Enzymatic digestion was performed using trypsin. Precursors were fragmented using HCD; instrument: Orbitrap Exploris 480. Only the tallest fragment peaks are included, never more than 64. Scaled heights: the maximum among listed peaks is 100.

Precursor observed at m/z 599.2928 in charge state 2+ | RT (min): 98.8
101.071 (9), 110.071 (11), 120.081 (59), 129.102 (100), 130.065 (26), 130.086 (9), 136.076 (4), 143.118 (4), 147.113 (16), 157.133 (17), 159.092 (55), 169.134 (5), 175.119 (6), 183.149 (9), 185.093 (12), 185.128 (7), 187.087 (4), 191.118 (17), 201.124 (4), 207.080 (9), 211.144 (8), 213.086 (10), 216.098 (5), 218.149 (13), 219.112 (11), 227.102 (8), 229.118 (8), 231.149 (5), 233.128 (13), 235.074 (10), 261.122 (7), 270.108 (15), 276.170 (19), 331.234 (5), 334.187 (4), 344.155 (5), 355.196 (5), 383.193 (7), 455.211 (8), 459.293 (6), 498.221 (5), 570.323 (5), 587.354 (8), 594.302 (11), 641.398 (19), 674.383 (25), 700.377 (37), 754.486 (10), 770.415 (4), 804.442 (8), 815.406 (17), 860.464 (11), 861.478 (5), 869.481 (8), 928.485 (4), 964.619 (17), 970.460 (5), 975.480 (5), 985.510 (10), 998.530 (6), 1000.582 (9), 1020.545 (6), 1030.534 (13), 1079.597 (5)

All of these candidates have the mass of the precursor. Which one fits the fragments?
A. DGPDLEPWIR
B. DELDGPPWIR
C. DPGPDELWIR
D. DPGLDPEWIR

D, sequence DPGLDPEWIR. Matched fragment ions of the b and y series: 5 for A, 1 for B, 5 for C and 9 for D.

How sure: high
Peak identities:
m/z 175.12: y1
m/z 700.38: y5
m/z 815.41: y6
m/z 928.49: y7
m/z 985.51: y8
m/z 213.09: b2
m/z 270.11: b3
m/z 383.19: b4
m/z 498.22: b5
m/z 185.09: a2
m/z 355.20: a4
m/z 455.21: int LDPE
m/z 159.09: imm(W)
Probable co-eluting peptide: FKPYPVHPLPEIDWSQQIAK, 4+, precursor 599.07. Ions: y1 147.11, y2 218.15, b2 276.17, y3 331.23, y4 459.29, y5 587.35, y6 674.38, y7 860.46, b9 1079.60